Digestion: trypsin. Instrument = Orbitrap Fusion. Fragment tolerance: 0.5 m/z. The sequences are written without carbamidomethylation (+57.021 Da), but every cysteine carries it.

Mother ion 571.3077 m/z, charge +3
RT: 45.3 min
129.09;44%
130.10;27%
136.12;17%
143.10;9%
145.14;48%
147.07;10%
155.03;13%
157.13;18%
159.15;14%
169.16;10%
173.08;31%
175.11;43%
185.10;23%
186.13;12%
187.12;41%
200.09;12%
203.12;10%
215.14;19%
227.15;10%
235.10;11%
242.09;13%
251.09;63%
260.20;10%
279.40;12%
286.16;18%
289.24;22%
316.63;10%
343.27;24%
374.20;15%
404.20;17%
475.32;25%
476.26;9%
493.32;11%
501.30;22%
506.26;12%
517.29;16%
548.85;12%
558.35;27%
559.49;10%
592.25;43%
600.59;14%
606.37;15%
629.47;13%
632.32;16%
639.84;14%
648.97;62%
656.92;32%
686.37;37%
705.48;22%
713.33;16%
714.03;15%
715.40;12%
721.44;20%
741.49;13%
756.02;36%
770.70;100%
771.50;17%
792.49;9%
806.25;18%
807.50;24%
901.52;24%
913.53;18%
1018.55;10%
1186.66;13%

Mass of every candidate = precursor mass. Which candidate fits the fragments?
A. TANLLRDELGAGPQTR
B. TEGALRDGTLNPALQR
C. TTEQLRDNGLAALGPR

It's A: TANLLRDELGAGPQTR. Matching b and y ions: 18 for A, 7 for B and 5 for C.

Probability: 0.99
What each peak is:
* 145.14 = a2+
* 155.03 = b2-H2O+
* 157.13 = y1-H2O+
* 173.08 = b2+
* 175.11 = y1+
* 251.09 = y4++
* 404.20 = y3+
* 501.30 = y4+
* 558.35 = y5+
* 559.49 = y5+ iso1
* 600.59 = y11++
* 606.37 = b12++
* 629.47 = y6+
* 656.92 = y12++
* 686.37 = y7+
* 713.33 = y13++
* 770.70 = y14++
* 806.25 = y15++
* 913.53 = b8+